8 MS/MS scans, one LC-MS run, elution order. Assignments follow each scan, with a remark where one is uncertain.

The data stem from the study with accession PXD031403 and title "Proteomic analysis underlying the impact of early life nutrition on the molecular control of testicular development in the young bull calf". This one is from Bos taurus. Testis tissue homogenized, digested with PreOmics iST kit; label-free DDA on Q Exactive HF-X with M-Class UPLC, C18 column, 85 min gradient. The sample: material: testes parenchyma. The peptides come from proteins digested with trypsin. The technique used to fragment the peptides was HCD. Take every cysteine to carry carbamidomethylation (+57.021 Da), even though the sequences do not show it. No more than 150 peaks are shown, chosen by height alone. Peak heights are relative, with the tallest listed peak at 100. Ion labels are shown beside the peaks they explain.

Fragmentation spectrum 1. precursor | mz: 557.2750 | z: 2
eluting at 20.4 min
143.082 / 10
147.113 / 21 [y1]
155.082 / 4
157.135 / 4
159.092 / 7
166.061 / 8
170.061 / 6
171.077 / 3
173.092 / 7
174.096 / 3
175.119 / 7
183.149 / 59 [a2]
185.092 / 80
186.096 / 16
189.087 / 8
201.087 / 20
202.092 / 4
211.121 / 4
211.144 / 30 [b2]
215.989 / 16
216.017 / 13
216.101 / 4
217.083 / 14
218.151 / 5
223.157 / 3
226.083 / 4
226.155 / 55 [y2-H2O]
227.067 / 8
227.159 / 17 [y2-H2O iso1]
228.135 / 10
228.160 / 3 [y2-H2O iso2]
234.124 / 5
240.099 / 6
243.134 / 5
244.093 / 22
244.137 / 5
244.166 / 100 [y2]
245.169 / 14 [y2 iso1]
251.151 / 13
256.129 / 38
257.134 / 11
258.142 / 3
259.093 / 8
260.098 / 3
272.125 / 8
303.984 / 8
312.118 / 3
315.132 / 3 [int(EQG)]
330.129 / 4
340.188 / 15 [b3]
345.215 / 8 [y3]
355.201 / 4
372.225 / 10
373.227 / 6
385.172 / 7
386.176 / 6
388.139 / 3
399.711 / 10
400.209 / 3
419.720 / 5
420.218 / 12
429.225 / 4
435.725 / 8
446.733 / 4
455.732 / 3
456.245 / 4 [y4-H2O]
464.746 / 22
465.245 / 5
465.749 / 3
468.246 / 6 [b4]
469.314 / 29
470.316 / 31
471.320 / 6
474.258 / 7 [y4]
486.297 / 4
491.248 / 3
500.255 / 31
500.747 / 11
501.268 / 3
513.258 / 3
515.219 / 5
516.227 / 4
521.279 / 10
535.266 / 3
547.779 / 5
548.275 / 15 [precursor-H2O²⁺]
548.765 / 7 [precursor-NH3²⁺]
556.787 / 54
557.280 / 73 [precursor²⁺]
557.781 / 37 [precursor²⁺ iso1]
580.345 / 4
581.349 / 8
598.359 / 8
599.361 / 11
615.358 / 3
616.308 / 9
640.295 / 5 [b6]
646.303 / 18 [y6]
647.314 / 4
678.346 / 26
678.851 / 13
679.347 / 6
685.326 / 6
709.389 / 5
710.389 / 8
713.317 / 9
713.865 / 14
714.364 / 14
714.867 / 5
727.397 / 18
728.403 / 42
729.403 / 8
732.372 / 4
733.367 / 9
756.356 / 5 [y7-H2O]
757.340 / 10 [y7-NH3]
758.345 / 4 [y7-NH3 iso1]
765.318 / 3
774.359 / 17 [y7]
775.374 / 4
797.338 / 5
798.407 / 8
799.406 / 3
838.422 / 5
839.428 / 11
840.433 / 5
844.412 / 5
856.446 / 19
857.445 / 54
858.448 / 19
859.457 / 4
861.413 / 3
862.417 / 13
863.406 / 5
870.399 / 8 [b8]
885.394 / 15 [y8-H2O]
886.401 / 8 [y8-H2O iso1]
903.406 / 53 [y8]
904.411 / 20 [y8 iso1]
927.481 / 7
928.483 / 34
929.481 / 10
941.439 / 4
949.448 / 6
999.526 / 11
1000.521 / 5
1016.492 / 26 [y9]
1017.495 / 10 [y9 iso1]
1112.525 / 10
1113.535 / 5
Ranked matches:
1. PLEQGDETPK, probability 0.99
Modified residues: none
Formula: C47H76N12O19
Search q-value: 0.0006

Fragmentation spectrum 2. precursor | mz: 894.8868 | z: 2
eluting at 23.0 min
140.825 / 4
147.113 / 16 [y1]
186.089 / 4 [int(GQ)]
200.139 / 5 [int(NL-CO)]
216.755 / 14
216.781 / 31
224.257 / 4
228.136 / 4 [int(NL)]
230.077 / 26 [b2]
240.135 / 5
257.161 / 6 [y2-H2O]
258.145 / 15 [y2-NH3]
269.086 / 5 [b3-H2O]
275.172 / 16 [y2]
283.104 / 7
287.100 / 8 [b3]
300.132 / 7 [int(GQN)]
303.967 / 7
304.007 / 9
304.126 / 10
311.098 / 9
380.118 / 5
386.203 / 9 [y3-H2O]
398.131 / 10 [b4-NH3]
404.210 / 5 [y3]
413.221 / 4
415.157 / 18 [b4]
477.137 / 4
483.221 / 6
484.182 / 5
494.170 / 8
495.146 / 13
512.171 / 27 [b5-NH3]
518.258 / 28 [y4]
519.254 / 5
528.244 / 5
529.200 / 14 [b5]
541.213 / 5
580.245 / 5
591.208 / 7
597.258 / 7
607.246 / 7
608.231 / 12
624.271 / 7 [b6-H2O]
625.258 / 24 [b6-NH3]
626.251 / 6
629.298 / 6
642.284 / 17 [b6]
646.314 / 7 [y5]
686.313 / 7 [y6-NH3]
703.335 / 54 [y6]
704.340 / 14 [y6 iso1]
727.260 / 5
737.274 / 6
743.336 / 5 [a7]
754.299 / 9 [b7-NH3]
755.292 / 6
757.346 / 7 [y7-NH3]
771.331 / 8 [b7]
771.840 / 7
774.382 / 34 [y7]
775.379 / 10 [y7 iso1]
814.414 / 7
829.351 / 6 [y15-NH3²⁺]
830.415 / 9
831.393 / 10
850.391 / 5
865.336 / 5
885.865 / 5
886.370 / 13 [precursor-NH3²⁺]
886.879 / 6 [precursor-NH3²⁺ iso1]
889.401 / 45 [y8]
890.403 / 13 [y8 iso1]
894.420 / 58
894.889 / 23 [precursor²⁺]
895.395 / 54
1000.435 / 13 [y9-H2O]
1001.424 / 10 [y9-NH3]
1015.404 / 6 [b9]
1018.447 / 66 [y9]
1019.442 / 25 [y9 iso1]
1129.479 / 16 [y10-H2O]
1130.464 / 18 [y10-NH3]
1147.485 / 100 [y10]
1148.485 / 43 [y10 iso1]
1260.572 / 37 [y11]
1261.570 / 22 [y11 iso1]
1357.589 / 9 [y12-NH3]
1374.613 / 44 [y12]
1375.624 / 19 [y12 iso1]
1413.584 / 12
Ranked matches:
1. NN(+0.98)GQNLEEDAGQNEQK, probability 0.85
2. N(+0.98)NGQNLEEDAGQNEQK, probability 0.10
Localization is not certain.
Modified residues: deamidation on N2
Formula: C69H109N23O33

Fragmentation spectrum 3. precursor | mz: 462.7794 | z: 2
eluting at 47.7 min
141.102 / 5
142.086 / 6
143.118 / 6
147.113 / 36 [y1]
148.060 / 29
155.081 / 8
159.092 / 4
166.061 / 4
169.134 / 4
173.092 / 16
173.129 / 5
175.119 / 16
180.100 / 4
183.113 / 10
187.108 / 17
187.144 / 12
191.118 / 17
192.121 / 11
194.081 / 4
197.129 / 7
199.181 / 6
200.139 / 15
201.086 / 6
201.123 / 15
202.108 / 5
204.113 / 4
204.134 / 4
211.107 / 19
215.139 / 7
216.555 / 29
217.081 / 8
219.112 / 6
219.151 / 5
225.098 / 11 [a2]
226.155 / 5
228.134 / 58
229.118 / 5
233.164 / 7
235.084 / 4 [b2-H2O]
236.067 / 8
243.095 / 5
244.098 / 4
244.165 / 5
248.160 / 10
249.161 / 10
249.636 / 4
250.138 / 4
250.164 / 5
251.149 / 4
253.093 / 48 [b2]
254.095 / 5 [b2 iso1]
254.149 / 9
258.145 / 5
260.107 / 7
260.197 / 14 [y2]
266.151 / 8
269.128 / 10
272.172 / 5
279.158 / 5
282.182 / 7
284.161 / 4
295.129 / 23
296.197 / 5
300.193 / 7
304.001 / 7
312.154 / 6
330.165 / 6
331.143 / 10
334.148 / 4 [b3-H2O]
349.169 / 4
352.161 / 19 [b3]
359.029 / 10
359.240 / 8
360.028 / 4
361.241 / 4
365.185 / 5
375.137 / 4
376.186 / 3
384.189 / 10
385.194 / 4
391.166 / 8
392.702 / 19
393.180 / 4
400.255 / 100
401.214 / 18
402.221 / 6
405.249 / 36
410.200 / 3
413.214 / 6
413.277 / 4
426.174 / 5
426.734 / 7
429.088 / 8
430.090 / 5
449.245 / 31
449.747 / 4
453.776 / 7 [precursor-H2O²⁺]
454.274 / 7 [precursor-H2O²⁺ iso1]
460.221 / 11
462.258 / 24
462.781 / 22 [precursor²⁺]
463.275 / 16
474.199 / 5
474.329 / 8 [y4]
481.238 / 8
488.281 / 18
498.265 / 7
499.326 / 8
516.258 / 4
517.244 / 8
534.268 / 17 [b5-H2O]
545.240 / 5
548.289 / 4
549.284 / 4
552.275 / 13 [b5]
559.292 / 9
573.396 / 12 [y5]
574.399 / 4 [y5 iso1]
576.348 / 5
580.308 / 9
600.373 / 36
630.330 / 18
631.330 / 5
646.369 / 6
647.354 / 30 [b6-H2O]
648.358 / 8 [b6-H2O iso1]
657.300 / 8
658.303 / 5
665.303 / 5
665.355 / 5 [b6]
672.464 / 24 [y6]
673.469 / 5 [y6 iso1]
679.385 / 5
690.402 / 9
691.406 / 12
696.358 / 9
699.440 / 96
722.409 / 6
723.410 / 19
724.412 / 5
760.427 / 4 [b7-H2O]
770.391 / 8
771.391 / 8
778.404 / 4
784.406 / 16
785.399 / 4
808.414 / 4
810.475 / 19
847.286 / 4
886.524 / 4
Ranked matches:
1. DHVVTIIK, probability 0.99
Modified residues: none
Formula: C42H73N11O12
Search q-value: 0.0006
Peptide ends: one end was not made by the enzyme

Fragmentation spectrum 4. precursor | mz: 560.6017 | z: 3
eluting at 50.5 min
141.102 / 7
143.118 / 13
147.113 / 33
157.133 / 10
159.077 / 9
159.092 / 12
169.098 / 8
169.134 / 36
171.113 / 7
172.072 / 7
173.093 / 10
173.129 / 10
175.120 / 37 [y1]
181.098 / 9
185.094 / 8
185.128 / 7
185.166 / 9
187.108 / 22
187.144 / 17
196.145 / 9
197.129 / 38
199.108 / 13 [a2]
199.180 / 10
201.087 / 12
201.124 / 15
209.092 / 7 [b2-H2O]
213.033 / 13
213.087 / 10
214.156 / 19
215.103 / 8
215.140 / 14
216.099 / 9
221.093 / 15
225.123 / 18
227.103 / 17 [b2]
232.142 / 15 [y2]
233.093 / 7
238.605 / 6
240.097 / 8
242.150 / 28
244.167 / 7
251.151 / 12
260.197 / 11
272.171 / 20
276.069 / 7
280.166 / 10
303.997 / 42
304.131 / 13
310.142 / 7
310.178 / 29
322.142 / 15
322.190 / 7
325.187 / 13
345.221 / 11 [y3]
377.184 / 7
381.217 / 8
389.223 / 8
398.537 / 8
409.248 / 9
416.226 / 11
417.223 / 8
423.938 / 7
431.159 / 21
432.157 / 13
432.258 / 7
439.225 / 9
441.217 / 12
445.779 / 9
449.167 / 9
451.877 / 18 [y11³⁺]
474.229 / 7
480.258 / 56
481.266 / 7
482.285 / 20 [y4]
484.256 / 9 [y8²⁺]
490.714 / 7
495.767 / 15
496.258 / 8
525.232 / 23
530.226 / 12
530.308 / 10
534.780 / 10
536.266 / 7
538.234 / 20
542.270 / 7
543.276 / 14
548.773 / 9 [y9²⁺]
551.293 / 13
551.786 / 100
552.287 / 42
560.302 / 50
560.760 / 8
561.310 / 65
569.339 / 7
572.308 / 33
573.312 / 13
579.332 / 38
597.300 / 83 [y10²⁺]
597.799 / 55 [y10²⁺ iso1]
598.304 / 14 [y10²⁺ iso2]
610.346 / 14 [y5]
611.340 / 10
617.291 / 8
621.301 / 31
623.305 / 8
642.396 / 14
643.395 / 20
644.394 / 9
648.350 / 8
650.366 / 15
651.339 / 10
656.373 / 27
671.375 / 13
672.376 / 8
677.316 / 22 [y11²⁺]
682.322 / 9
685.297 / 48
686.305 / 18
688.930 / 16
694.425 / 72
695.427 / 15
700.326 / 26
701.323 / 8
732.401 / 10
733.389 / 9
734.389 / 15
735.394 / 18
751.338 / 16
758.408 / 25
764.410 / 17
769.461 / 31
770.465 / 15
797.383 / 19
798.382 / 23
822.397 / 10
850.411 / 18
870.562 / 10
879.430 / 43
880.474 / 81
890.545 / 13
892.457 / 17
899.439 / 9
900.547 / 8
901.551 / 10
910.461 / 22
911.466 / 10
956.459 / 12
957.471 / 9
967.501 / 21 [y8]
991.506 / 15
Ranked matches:
1. EPVCPEEEVQHLGR via the M+1 peak, probability 0.90
Modified residues: only the fixed ones
Formula: C70H111N21O25S
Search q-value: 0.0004

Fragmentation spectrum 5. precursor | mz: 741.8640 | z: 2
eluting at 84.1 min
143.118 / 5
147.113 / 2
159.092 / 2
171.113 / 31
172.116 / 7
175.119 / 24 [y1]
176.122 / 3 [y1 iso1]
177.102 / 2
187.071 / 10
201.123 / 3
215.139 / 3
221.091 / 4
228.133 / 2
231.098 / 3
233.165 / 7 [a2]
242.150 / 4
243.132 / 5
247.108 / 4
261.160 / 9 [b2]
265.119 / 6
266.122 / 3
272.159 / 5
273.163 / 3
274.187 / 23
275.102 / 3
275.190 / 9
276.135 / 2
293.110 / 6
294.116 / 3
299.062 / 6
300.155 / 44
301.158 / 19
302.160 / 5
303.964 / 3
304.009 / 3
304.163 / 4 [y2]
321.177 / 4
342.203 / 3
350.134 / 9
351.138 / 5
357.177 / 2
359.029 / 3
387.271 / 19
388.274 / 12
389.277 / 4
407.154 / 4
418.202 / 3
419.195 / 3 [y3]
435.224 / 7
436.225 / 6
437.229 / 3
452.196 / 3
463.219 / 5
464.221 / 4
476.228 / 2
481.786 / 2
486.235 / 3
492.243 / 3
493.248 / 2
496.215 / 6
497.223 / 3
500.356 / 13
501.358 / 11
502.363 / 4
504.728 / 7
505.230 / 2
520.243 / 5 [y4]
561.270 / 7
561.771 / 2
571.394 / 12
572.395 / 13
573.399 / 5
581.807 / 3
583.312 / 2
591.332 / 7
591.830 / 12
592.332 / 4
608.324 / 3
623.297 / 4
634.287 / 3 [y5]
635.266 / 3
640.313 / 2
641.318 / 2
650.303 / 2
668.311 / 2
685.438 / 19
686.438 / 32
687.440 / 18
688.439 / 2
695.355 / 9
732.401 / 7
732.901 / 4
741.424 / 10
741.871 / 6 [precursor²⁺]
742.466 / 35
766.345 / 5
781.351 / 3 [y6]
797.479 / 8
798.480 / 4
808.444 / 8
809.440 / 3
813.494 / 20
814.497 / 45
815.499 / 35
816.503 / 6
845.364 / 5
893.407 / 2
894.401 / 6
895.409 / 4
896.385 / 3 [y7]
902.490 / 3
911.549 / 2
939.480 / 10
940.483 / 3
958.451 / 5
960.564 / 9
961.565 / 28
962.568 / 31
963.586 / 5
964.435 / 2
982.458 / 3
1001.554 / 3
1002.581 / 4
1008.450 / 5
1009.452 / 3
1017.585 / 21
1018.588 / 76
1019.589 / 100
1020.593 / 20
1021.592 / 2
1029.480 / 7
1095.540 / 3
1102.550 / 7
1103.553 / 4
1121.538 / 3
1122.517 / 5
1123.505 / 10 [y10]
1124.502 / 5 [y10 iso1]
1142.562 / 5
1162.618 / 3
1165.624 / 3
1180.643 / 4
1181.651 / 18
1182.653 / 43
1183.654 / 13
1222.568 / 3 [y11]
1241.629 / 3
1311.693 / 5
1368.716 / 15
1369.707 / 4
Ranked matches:
1. LFVGGLN(+0.98)FNTDER, probability 0.75
2. LFVGGLNFN(+0.98)TDER, probability 0.05
Localization is not certain.

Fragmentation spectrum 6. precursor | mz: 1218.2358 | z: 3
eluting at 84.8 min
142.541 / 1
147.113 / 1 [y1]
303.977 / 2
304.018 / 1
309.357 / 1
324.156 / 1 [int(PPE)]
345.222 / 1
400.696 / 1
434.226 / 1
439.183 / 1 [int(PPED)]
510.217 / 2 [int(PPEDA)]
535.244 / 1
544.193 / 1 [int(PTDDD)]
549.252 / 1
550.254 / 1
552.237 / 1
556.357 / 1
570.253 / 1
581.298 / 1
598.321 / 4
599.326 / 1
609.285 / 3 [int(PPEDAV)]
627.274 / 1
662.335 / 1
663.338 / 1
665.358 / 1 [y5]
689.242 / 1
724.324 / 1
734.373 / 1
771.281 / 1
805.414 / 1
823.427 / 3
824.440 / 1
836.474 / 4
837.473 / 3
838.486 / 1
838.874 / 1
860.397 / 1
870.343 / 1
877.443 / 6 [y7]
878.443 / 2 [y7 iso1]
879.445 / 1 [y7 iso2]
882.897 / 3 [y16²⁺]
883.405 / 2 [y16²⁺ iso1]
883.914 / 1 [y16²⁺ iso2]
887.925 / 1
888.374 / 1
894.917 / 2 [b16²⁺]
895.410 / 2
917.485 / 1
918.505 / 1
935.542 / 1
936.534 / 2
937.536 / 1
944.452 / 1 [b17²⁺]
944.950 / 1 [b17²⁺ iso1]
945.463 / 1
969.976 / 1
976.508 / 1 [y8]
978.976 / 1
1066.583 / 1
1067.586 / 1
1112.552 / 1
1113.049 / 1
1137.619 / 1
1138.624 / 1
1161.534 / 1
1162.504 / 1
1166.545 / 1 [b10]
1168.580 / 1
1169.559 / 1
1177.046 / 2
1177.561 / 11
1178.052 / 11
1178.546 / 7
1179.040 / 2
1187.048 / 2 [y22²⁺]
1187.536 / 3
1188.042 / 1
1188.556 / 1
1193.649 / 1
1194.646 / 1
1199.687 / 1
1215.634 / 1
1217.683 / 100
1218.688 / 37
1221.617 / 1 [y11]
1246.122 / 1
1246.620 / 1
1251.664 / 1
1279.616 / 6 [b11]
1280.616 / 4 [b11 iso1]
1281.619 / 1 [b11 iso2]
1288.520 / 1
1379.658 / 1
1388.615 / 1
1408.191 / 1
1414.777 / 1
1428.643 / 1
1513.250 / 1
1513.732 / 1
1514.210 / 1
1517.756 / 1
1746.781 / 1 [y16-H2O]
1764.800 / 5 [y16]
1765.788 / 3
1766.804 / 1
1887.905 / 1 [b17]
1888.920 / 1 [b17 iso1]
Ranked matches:
1. GTNVM(+15.99)VTHYFLPPEDAVPTDDDSGTVPDYNQLK via the M+1 peak, probability 0.90
Modified residues: oxidation on M5
Formula: C160H239N39O57S
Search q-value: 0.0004

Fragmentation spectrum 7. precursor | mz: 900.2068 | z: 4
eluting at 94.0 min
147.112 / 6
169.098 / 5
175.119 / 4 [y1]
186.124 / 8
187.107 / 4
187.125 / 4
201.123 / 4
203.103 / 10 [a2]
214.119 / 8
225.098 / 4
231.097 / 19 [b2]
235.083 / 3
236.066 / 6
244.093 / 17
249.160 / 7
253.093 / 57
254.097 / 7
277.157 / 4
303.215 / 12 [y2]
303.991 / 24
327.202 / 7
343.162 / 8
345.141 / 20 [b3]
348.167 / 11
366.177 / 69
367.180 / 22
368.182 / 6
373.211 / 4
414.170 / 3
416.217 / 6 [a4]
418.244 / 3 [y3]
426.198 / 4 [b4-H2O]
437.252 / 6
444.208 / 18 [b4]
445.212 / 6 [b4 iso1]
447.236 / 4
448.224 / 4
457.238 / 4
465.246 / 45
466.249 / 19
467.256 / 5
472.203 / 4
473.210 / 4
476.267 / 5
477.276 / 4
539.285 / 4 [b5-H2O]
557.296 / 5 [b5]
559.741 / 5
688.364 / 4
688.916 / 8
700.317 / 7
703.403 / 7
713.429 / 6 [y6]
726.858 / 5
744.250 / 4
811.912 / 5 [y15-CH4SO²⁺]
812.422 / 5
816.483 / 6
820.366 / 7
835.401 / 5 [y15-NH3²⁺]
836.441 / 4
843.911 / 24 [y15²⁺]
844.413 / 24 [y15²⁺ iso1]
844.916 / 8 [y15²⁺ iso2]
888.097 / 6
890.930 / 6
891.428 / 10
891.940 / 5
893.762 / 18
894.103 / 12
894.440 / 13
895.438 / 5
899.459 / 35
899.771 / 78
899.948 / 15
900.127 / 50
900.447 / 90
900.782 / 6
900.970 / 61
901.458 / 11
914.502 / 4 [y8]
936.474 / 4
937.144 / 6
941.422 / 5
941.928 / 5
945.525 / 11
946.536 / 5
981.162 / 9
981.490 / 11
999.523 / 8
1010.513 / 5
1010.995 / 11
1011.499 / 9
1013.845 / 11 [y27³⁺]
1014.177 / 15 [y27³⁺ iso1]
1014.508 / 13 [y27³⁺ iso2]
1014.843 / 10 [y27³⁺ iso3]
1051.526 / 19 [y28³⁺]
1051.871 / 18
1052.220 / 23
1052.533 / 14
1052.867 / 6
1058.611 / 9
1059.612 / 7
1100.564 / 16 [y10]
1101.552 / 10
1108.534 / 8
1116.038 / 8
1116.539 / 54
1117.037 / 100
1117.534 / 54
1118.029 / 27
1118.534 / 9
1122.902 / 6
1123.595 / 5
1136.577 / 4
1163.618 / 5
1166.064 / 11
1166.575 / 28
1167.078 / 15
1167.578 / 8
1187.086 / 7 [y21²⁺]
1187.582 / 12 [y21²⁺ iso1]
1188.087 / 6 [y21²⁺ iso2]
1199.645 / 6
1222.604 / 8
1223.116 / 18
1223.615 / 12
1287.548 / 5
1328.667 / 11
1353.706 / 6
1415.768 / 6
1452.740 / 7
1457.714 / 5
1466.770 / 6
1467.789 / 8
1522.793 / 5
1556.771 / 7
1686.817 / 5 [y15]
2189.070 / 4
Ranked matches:
1. TENVLVDEPLIHATTYIPLM(+15.99)DNADSNPVVDKR via the M+2 peak, probability 0.75
2. TENVLVDEPLIHATTYIP(+15.99)LMDNADSNPVVDKR via the M+2 peak, probability 0.10
Localization is not certain.

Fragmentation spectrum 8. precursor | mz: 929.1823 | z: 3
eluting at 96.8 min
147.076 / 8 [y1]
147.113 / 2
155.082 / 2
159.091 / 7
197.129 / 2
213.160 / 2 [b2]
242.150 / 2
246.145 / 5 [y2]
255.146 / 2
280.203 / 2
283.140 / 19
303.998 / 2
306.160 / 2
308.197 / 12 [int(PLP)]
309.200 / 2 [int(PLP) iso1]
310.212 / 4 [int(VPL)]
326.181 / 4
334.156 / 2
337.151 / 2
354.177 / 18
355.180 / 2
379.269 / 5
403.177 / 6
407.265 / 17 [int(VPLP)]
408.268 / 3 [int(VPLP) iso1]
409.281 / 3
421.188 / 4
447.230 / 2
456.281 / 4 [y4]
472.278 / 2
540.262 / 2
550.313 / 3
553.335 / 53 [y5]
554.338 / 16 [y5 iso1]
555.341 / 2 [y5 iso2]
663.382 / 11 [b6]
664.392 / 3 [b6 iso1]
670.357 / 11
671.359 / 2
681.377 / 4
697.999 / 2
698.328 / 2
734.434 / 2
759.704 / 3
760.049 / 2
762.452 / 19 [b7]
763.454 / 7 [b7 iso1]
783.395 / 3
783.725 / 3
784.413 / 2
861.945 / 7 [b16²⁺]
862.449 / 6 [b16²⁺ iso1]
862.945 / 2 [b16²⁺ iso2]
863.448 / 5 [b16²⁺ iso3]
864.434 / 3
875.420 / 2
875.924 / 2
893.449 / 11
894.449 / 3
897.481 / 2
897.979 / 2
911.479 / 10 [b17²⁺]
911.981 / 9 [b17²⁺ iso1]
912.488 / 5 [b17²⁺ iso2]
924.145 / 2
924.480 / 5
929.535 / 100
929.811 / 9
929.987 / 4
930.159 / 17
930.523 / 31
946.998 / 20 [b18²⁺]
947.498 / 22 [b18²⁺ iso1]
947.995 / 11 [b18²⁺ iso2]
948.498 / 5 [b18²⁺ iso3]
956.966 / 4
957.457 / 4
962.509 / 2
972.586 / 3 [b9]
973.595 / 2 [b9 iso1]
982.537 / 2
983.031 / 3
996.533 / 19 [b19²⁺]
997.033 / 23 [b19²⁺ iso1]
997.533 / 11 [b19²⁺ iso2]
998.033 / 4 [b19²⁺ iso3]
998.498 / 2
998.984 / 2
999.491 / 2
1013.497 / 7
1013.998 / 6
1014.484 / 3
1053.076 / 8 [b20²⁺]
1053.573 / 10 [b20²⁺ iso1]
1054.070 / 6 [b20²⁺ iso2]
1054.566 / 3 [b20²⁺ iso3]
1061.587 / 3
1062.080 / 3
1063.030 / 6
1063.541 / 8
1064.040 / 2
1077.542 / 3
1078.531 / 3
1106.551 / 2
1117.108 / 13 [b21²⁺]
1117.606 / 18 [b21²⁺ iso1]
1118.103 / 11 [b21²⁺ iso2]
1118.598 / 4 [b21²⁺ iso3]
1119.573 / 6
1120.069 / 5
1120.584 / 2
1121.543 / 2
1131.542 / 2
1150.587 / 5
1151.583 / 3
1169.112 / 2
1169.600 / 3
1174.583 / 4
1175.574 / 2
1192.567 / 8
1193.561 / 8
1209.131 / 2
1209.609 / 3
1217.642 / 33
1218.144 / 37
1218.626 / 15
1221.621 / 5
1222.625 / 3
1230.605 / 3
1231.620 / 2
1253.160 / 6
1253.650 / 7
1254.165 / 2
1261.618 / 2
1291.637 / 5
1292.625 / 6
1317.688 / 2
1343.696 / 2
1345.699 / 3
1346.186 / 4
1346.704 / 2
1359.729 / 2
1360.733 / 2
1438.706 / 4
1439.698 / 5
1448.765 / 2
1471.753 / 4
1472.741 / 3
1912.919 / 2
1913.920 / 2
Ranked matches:
1. VLLEAHVPLPHGTDNEVAVLQPPLVQ, probability 0.99
Modified residues: none
Formula: C127H205N33O37
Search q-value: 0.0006
Peptide ends: one end was not made by the enzyme